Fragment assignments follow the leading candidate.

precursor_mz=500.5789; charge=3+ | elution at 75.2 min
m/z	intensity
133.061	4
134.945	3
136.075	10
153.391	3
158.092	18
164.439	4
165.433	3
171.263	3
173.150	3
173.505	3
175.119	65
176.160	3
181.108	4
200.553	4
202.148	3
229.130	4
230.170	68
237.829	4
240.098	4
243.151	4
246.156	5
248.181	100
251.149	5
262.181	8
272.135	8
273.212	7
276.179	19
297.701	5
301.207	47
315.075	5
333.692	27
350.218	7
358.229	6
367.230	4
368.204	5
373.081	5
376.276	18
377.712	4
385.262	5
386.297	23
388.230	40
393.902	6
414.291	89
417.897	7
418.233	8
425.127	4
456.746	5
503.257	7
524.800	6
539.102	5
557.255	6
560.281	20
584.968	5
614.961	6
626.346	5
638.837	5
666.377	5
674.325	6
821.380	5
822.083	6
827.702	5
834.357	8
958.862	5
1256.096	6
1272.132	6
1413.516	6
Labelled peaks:
175.119 → y1+
388.230 → y3+
503.257 → y4+
560.281 → y5+
674.325 → y6+
834.357 → y7+
301.207 → b1+
414.291 → b2+
276.179 → b3++
666.377 → b4+
333.692 → b4++
158.092 → y1-NH3+
272.135 → y2-NH3+
273.212 → a1+
386.297 → a2+
251.149 → int LH
230.170 → cleaved tag
Best hit: (+229.16)-ALHDC(+57.02)NGDVNR
ID confidence: 99%
PTMs: a TMT 6/10/11-plex tag on the N-terminus and carbamidomethylation on C5 | Chemical formula: C57[13C]4H99N20[15N]O21S | Share of listed intensity explained: 57% | Observed mass: 1498.715 Da | Termini: one end was not made by the enzyme

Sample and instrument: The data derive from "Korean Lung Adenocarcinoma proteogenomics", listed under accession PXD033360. Organism of origin: Homo sapiens. Sample conditions: material: lung tissue; clinical group: never-smoker lung adenocarcinoma without EGFR or ALK alteration; extract: tryptic peptides, high-pH reversed-phase fraction, global proteome; fraction: 22. Digestion: trypsin. For these measurements the instrument was Q Exactive and fragmentation was done by HCD.